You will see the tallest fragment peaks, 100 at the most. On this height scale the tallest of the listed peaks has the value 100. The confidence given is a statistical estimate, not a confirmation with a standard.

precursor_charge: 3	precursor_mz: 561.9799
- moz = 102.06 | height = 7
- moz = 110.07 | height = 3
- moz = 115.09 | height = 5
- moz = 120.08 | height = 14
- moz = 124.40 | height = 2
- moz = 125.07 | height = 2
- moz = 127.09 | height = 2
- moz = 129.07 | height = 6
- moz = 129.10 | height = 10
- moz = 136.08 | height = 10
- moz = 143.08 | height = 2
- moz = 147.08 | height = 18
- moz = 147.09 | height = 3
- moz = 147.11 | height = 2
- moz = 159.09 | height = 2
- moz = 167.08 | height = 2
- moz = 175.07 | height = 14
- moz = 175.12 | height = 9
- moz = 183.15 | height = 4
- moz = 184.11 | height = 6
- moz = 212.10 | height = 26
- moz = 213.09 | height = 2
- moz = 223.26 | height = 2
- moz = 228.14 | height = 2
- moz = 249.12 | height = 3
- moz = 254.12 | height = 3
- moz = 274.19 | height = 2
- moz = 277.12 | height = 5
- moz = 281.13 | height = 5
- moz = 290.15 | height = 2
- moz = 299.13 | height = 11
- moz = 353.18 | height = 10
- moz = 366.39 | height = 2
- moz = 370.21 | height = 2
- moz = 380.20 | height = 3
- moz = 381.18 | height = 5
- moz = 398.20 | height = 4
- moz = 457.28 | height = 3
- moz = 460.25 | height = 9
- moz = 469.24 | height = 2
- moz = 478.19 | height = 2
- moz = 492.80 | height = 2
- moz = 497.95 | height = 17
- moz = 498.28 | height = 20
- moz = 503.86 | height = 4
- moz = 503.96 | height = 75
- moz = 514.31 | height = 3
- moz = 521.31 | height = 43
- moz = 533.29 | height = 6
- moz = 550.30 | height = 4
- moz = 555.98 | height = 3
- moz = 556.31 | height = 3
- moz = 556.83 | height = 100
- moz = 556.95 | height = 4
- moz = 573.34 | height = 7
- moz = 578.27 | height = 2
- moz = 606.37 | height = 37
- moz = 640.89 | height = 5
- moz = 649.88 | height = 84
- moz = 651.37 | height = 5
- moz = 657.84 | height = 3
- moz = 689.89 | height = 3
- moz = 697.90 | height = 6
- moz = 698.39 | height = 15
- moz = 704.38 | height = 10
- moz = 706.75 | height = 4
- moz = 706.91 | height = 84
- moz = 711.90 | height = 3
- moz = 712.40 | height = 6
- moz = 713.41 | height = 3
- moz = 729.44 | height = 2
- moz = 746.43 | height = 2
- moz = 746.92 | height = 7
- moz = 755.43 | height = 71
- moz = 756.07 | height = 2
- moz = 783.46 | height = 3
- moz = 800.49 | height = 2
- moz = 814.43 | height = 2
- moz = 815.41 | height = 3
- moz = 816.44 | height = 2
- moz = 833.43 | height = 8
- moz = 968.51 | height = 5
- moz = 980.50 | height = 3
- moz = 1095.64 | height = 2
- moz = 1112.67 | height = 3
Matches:
* SSPNSVAGALAGVLRER | almost certain, 99%
Mods: none | Chemical formula: C70H122N24O24 | Monoisotopic mass: 1682.9064 Da | Species: Acididesulfobacillus acetoxydans | Observed mass: 1682.918 Da | Residues whose order the peaks leave open: L10-A11, G12-E16
Labelled peaks: 102.06 imm. E | 129.07 int(AG) | 147.08 a(2) | 175.07 b(2) | 175.12 y(1) | 184.11 int(PN-CO) | 212.10 int(PN) | 228.14 int(VAG) | 254.12 b(3)-H2O | 281.13 int(SPN-H2O) | 299.13 int(SPN) | 398.20 int(PNSV) | 457.28 y(8)++ | 492.80 y(9)++ | 503.96 y(15)+++ | 521.31 y(10)++ | 556.83 y(11)++ | 606.37 y(12)++ | 640.89 y(13)-H2O++ | 649.88 y(13)++ | 697.90 y(14)-H2O++ | 698.39 y(14)-NH3++ | 706.91 y(14)++ | 729.44 y(6) | 746.43 y(15)-H2O++ | 746.92 y(15)-NH3++ | 755.43 y(15)++ | 783.46 y(7)-NH3 | 1095.64 y(11)-NH3 | 1112.67 y(11)

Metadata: Sample origin: Acididesulfobacillus acetoxydans. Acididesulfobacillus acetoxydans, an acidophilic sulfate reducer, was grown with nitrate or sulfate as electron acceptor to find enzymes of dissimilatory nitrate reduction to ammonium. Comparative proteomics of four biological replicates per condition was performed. Conditions of this sample: strain: DSM 29876; material: cells; medium: anoxic basal medium with glycerol and yeast extract; time: mid-exponential phase; treatment: sulfate as electron acceptor (20 mM sulfate). For digestion, trypsin was used. The mass spectrometer used was Orbitrap Exploris 480, with HCD as the fragmentation method.